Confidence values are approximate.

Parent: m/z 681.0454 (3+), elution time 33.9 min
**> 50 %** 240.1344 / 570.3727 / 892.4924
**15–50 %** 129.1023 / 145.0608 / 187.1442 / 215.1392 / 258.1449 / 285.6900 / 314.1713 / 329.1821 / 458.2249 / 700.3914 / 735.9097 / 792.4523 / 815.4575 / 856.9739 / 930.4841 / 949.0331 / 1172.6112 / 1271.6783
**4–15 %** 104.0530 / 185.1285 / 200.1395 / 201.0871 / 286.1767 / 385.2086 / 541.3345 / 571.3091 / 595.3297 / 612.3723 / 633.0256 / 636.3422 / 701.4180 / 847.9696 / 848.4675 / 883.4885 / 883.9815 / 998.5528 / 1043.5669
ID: [+43.0058]-TLAEIAKVELDNMPLRGK (high)
Formula: C88H153N25O28S | Calculated mass: 2040.1038 Da | Mass error: +5.2 ppm | Intensity explained: 91% | Cleavages seen: 13 of 17 | Source protein: Non-POU domain-containing octamer-binding protein (NONO, Q15233) | Location: 120-137 | Organism: Homo sapiens
Peak identities:
M immonium 104.0530
y1-18 129.1023
b1 145.0608
internal LA 185.1285
internal AK 200.1395
internal AE 201.0871
b2-18 240.1344
b2 258.1449
y5^2 285.6900
internal LAE 314.1713
b3 329.1821
internal AEIA 385.2086
b4 458.2249
y5 570.3727
b5 571.3091
y16^3 595.3297
y17^3 633.0256
y11^2 636.3422
y12^2 700.3914
y6 701.4180
y13^2 735.9097
y14^2 792.4523
y7 815.4575
y15-18^2 847.9696
y15-17^2 848.4675
y15^2 856.9739
y16-18^2 883.4885
y16-17^2 883.9815
y16^2 892.4924
y8 930.4841
y17^2 949.0331
b9 998.5528
y9 1043.5669
y10 1172.6112
y11 1271.6783

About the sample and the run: Sample source (organism): Homo sapiens. Recorded for this sample: clinical group: histologically normal; time: fetal; material: ovary; extract: basic reversed-phase peptide fractionation; method: basic reversed-phase fractionation, LTQ Orbitrap Velos; fraction: 14. The protein sample was treated with trypsin for digestion. Fragmentation method: HCD.